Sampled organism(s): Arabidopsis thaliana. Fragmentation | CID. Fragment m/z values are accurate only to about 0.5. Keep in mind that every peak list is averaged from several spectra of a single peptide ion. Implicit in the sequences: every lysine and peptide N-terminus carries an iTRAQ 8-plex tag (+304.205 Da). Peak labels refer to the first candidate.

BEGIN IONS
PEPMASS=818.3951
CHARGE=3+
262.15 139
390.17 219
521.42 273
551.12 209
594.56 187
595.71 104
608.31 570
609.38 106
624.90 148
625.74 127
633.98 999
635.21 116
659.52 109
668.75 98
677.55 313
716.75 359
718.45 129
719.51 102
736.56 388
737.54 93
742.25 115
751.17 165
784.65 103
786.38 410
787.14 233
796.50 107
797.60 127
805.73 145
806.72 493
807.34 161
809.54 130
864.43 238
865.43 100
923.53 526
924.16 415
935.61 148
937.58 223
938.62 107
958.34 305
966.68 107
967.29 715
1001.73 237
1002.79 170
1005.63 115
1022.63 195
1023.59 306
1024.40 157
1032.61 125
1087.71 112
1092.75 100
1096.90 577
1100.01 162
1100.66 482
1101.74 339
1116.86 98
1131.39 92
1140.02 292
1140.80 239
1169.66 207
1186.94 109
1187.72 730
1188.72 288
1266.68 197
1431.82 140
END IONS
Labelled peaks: y2 = 262.15; y3 = 390.17; y4 = 521.42; y5 = 608.31; y6 = 736.56; y7 = 864.43; y8 = 935.61; y9 = 1022.63; y11 = 1266.68; y11 2+ = 633.98; y12 2+ = 677.55; b4 = 809.54; b5 = 937.58; b6 = 1100.66; b7 = 1187.72; b9 = 1431.82; b9 2+ = 716.75; b13 2+ = 923.53; b14 2+ = 967.29; b15 2+ = 1032.61; b16 2+ = 1096.90; b17 2+ = 1140.02; y6-H2O = 718.45; y17-H2O 2+ = 1001.73; b10-H2O 2+ = 751.17; b11-H2O 2+ = 786.38; b14-H2O 2+ = 958.34; b15-H2O 2+ = 1023.59; b16-H2O 2+ = 1087.71; b17-H2O 2+ = 1131.39; y10 or b7-H2O = 1169.66; y5 isotope = 609.38; y6 isotope = 737.54; y7 isotope = 865.43; b5 isotope = 938.62; b6 isotope = 1101.74; b7 isotope = 1188.72
What it could be:
* ELDFQYSPFSAQQSMQSR | high, 99%
Molecular formula: C100[13C]7H161N28[15N]O35S
Explained intensity: 72%